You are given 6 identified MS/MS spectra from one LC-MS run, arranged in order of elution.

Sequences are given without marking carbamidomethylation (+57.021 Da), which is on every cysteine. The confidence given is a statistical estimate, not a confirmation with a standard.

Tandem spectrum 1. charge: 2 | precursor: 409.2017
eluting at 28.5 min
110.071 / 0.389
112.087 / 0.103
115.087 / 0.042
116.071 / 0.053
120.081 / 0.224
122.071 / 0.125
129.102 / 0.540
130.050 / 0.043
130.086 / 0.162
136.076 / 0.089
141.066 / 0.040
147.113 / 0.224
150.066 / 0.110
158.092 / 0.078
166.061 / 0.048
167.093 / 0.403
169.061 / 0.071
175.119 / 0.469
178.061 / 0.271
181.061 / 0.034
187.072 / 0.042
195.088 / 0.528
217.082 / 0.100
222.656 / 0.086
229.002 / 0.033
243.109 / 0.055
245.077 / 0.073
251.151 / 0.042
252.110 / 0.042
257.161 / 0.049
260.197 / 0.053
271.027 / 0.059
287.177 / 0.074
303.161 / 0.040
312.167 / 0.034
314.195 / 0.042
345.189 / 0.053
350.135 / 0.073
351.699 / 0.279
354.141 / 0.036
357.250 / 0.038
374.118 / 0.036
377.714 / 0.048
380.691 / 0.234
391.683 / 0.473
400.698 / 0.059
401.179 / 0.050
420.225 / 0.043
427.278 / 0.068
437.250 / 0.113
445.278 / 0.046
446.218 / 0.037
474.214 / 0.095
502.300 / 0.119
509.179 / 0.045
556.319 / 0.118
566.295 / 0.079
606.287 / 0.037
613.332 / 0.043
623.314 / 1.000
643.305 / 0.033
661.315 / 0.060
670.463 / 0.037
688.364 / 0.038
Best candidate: GHGEYVR
Est. probability: 95%
Chemical formula: C35H52N12O11
Error: +1.2 ppm
Intensity explained: 47%
Cleavages seen: 5 of 6
Explained peaks: 110.071 imm. H, 112.087 imm. R-NH3, 136.076 imm. Y, 158.092 y1-NH3, 167.093 a2, 169.061 internal GE-H2O, 175.119 y1, 187.072 internal GE, 195.088 b2, 252.110 b3, 257.161 y2-NH3, 350.135 internal GEY, 380.691 y6²⁺, 420.225 y3-NH3, 437.250 y3, 566.295 y4, 606.287 y5-NH3, 623.314 y5

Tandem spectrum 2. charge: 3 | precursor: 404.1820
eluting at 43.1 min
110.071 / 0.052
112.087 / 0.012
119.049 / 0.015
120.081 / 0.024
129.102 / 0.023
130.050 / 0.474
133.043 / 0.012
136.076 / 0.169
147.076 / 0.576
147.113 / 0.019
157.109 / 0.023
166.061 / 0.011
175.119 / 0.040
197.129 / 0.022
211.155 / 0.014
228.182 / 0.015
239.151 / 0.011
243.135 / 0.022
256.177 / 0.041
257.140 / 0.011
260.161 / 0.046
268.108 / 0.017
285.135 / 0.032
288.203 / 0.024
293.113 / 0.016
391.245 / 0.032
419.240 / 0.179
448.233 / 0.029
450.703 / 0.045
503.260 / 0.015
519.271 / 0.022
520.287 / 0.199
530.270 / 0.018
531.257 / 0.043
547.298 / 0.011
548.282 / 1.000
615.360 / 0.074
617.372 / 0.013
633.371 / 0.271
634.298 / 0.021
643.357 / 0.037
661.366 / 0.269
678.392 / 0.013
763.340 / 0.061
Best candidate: YFHEDACIR
Est. probability: 90%
Chemical formula: C53H75N15O16S
Error: +0.4 ppm
Intensity explained: 13%
Cleavages seen: 7 of 8
Explained peaks: 110.071 imm. H, 112.087 imm. R-NH3, 120.081 imm. F, 133.043 imm. C(cam), 136.076 imm. Y, 157.109 y1-H2O, 175.119 y1, 288.203 y2, 448.233 y3, 450.703 y7²⁺, 519.271 y4, 634.298 y5, 763.340 y6

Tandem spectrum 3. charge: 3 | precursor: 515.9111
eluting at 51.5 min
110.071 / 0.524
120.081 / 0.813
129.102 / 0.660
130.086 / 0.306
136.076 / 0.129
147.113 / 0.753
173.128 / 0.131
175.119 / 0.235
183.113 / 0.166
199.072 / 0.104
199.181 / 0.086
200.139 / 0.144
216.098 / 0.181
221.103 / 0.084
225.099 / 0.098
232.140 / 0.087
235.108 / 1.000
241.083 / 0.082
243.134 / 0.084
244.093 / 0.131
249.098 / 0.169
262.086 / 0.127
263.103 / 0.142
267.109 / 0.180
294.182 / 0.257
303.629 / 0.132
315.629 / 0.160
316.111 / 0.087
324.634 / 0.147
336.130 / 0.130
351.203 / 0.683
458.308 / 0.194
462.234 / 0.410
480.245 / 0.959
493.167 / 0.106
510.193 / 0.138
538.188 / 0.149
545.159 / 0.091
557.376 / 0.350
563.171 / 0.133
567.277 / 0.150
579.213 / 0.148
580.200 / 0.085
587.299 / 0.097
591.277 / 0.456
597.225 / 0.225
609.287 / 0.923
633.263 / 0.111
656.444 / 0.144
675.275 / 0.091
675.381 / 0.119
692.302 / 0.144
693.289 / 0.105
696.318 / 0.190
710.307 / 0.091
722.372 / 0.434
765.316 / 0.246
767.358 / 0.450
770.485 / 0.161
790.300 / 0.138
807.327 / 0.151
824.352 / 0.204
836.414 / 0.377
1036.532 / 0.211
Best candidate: NEEHSINLEEGFK
Est. probability: 99%
Chemical formula: C66H100N18O25
Error: +0.5 ppm
Intensity explained: 64%
Cleavages seen: 11 of 12
Explained peaks: 110.071 imm. H, 120.081 imm. F, 129.102 y1-H2O, 130.086 y1-NH3, 147.113 y1, 216.098 a2, 225.099 internal HS, 243.134 internal LE, 244.093 b2, 249.098 internal EH-H2O, 267.109 internal EH, 294.182 y2, 316.111 internal EEG, 351.203 y3, 462.234 y4-H2O, 480.245 y4, 493.167 b4-NH3, 510.193 b4, 579.213 b5-H2O, 580.200 b5-NH3, 587.299 y10²⁺, 591.277 y5-H2O, 597.225 b5, 609.287 y5, 692.302 b6-H2O, 693.289 b6-NH3, 710.307 b6, 722.372 y6, 807.327 b7-NH3, 824.352 b7, 836.414 y7, 1036.532 y9

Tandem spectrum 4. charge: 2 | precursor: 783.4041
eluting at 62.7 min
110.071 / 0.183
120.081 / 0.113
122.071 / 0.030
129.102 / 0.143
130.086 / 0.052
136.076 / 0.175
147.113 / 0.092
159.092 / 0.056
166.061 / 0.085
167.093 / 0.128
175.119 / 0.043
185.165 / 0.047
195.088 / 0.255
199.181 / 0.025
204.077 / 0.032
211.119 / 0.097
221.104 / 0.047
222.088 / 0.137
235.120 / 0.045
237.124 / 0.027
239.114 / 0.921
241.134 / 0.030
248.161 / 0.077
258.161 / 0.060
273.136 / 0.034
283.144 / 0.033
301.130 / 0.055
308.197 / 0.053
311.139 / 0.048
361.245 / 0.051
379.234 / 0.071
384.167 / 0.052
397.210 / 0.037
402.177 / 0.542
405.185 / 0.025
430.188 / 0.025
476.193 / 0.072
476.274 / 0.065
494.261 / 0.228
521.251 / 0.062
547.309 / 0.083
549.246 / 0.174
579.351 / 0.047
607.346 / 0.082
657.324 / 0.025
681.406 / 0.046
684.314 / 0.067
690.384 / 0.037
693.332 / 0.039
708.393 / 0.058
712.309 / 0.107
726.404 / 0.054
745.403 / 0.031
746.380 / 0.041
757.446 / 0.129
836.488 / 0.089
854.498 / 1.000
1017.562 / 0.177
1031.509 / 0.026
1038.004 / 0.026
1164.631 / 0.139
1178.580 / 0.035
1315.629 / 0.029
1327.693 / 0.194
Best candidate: THYFYPPLADLTK
Est. probability: 99%
Chemical formula: C76H108N16O20
Error: +0.7 ppm
Intensity explained: 78%
Cleavages seen: 10 of 12
Explained peaks: 110.071 imm. H, 120.081 imm. F, 129.102 y1-H2O, 130.086 y1-NH3, 136.076 imm. Y, 147.113 y1, 211.119 a2, 221.104 b2-H2O, 239.114 b2, 248.161 y2, 273.136 internal HY-CO, 283.144 internal YF-CO, 301.130 internal HY, 308.197 internal PPL, 311.139 internal YF, 361.245 y3, 379.234 internal PPLA, 384.167 b3-H2O, 397.210 internal PLAD, 402.177 b3, 405.185 b6²⁺, 476.274 y4, 494.261 internal PPLAD, 521.251 a4, 547.309 y5, 549.246 b4, 607.346 internal PPLADL, 684.314 a5, 712.309 b5, 757.446 y7, 836.488 y8-H2O, 854.498 y8, 1017.562 y9, 1164.631 y10, 1327.693 y11

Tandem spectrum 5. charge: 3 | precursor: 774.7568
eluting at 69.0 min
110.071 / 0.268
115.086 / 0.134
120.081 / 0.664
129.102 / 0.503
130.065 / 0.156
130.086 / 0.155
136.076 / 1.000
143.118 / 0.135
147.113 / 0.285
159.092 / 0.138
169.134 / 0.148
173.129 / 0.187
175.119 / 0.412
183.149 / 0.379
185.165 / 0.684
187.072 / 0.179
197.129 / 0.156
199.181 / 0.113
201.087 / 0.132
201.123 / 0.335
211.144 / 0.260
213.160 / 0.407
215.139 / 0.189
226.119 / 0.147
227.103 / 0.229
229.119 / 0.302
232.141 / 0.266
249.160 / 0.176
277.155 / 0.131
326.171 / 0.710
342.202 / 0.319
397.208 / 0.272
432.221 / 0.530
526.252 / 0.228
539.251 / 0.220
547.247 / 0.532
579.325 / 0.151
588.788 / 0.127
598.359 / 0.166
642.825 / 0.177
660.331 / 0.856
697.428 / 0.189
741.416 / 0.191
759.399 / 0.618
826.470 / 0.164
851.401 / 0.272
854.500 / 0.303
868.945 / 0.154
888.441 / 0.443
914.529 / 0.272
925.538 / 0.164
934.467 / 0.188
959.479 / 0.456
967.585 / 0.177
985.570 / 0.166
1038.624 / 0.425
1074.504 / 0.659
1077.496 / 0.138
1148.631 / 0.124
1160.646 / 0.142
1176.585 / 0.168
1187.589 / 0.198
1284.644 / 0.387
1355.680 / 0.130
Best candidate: IVEVGKDIIAPLDAEVIDAEGR
Est. probability: 99%
Chemical formula: C102H172N26O35
Error: +0.3 ppm
Intensity explained: 59%
Cleavages seen: 16 of 21
Explained peaks: 175.119 y1, 183.149 internal PL-CO, 185.165 a2, 187.072 internal DA, 201.087 internal AE, 201.123 internal VE-CO, 211.144 internal PL, 213.160 b2, 229.119 internal VE, 232.141 y2, 326.171 internal PLD, 342.202 b3, 397.208 internal APLD, 432.221 y4, 526.252 internal PLDAE, 547.247 y5, 642.825 y12²⁺, 660.331 y6, 741.416 b7, 759.399 y7, 854.500 b8, 888.441 y8, 959.479 y9, 967.585 b9, 1038.624 b10, 1074.504 y10, 1187.589 y11, 1284.644 y12, 1355.680 y13

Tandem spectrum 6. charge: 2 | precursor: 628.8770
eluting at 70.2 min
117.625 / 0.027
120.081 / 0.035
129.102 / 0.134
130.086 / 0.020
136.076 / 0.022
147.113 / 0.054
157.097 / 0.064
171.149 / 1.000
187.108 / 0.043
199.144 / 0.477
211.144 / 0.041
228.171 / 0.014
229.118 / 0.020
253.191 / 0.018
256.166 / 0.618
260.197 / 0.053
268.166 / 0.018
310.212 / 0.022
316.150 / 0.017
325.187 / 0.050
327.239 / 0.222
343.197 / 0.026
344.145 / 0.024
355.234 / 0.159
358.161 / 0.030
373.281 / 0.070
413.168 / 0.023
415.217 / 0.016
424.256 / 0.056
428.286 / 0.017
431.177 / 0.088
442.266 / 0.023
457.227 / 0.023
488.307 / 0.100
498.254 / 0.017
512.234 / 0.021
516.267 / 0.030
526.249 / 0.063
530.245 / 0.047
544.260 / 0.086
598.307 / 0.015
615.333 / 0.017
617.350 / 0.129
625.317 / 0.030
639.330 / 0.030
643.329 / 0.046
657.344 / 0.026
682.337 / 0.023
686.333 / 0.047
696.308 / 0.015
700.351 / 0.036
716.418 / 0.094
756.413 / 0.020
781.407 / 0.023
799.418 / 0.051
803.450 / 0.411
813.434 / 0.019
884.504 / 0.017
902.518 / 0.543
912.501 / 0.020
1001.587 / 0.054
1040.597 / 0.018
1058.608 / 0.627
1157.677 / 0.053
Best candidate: VVGVVSVEDLLK
Est. probability: 99%
Chemical formula: C57H101N13O18
Error: +0.6 ppm
Intensity explained: 83%
Cleavages seen: 11 of 11
Explained peaks: 129.102 y1-H2O, 130.086 y1-NH3, 147.113 y1, 157.097 internal VG, 171.149 a2, 187.108 internal VS, 199.144 b2, 228.171 a3, 229.118 internal VE, 256.166 b3, 260.197 y2, 316.150 internal SVE, 327.239 a4, 343.197 internal GVVS, 344.145 internal VED, 355.234 b4, 358.161 internal EDL, 373.281 y3, 415.217 internal VSVE, 431.177 internal SVED, 457.227 internal VEDL, 488.307 y4, 617.350 y5, 716.418 y6, 803.450 y7, 884.504 y8-H2O, 902.518 y8, 1001.587 y9, 1040.597 y10-H2O, 1058.608 y10, 1157.677 y11

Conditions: The peptides come from proteins digested with trypsin. Instrument and fragmentation method: Orbitrap Exploris 480, HCD.